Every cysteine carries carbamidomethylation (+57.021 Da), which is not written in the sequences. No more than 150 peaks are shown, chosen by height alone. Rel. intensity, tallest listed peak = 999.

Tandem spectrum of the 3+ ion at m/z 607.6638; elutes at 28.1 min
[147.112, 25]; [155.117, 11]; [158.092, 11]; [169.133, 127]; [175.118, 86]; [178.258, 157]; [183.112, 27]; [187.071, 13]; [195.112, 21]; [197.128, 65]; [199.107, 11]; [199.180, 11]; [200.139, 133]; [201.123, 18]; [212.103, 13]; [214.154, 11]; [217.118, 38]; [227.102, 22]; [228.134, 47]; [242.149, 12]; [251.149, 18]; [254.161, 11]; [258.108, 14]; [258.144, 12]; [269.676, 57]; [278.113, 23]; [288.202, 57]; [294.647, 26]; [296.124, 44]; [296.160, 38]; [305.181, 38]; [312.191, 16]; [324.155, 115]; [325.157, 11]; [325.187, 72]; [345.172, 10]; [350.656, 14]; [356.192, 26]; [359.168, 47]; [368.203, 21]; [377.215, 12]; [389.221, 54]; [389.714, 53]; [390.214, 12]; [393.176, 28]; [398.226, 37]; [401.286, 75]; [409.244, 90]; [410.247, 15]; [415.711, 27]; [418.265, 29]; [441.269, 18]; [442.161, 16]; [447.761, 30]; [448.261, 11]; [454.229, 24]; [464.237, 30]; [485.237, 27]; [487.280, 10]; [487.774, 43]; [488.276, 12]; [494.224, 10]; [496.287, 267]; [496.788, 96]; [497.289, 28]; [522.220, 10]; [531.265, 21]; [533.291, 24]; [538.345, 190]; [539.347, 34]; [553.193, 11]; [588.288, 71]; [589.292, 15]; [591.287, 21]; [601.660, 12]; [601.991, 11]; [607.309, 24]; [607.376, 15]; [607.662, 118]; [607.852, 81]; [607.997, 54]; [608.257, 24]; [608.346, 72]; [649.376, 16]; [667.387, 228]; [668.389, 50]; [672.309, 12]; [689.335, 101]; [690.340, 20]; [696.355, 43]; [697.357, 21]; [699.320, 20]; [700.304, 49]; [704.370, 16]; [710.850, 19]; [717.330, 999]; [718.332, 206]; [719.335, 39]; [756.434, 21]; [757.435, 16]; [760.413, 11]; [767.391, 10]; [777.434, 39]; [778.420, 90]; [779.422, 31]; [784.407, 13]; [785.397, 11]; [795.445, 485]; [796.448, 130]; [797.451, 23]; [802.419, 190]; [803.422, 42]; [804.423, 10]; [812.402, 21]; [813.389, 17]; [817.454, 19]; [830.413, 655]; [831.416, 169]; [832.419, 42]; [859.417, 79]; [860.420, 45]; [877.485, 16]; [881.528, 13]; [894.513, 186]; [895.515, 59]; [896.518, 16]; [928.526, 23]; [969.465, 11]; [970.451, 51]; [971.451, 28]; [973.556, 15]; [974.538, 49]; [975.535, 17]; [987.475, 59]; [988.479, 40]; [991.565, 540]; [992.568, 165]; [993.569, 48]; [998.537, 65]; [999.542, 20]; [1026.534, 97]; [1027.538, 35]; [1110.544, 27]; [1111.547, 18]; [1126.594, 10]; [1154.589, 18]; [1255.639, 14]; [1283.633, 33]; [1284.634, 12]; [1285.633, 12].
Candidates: {"RPNYGEIPVQEHLLR": "very strong"}
Monoisotopic mass: 1819.9693 Da | Error: +0.1 ppm | Matched intensity: 81% | Bonds covered: 13 of 14 | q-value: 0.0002 | From protein: Cytospin-A (SPECC1L, Q69YQ0) | Neutral mass: 1819.970 Da
Peak annotations:
158.09 → y_1-NH3
169.13 → internal-PV-CO
175.12 → y_1
187.07 → internal-GE
197.13 → internal-PV
200.14 → internal-VQ-CO
212.10 → internal-PN
228.13 → internal-VQ
251.15 → internal-HL
254.16 → b_2
258.11 → internal-QE
269.68 → y_4++
278.11 → internal-NY
288.20 → y_2
294.65 → b_5++
325.19 → internal-PVQ
350.66 → b_6-NH3++
359.17 → b_6++
368.20 → b_3
389.22 → y_6-H2O++
389.71 → y_6-NH3++
390.21 → y_6-NH3++ iso1
398.23 → y_6++
401.29 → y_3
415.71 → b_7++
447.76 → y_7++
448.26 → y_7++ iso1
454.23 → internal-PVQE
464.24 → b_8++
487.28 → y_8-H2O++
487.77 → y_8-NH3++
488.28 → y_8-NH3++ iso1
496.29 → y_8++
496.79 → y_8++ iso1
497.29 → y_8++ iso2
531.27 → b_4
538.35 → y_4
539.35 → y_4 iso1
588.29 → b_5
589.29 → b_5 iso1
591.29 → internal-PVQEH
601.66 → precursor-H2O+++
601.99 → precursor-H2O+++ iso1
607.66 → precursor+++
608.00 → precursor+++ iso1
649.38 → y_5-H2O
667.39 → y_5
668.39 → y_5 iso1
689.34 → a_6
690.34 → a_6 iso1
699.32 → b_6-H2O
700.30 → b_6-NH3
704.37 → internal-PVQEHL
710.85 → b_12++
717.33 → b_6
718.33 → b_6 iso1
719.34 → b_6 iso2
767.39 → b_13++
777.43 → y_6-H2O
778.42 → y_6-NH3
779.42 → y_6-NH3 iso1
784.41 → y_13++
795.45 → y_6
796.45 → y_6 iso1
797.45 → y_6 iso2
802.42 → a_7
803.42 → a_7 iso1
804.42 → a_7 iso2
812.40 → b_7-H2O
813.39 → b_7-NH3
830.41 → b_7
831.42 → b_7 iso1
832.42 → b_7 iso2
877.49 → y_7-NH3
894.51 → y_7
895.52 → y_7 iso1
896.52 → y_7 iso2
973.56 → y_8-H2O
974.54 → y_8-NH3
975.54 → y_8-NH3 iso1
991.57 → y_8
992.57 → y_8 iso1
993.57 → y_8 iso2
998.54 → a_9
999.54 → a_9 iso1
1026.53 → b_9
1027.54 → b_9 iso1
1126.59 → a_10
1154.59 → b_10
1255.64 → a_11
1283.63 → b_11
1284.63 → b_11 iso1
1285.63 → b_11 iso2

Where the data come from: The specimen is from Homo sapiens. Sample details: strain: HEK293T expressing RUNX1-Clu-Myc; genotype: overexpression of RUNX1-Clu-Myc; treatment: MG132 then Lanatoside C; dose: MG132 5 µM; time: MG132 1 h, then Lanatoside C 6 h. The protease here was trypsin. The peptide ions were fragmented by HCD; the mass spectrometer was Orbitrap Fusion Lumos.